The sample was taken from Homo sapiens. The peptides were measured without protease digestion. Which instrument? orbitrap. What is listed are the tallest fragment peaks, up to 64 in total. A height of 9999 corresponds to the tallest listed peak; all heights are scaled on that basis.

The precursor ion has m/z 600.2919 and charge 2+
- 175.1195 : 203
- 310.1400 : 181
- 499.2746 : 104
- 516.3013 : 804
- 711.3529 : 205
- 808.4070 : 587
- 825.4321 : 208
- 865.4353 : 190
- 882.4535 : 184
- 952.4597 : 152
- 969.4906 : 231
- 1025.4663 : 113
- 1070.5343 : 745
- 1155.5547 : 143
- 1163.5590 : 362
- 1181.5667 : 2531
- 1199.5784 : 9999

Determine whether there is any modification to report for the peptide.
No modifications to list.

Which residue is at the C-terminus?
Arginine, written R.

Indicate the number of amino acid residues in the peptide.
Residues: 11.

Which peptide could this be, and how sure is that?
1. ETSGPPDGQRR, probability 99%

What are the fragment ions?
175.1195 = y1, 310.1400 = int. PPD, 499.2746 = y4-NH3, 516.3013 = y4, 711.3529 = y6-NH3, 808.4070 = y7-NH3, 825.4321 = y7, 865.4353 = y8-NH3, 882.4535 = y8, 952.4597 = y9-NH3, 969.4906 = y9, 1025.4663 = b10, 1070.5343 = y10, 1199.5784 = parent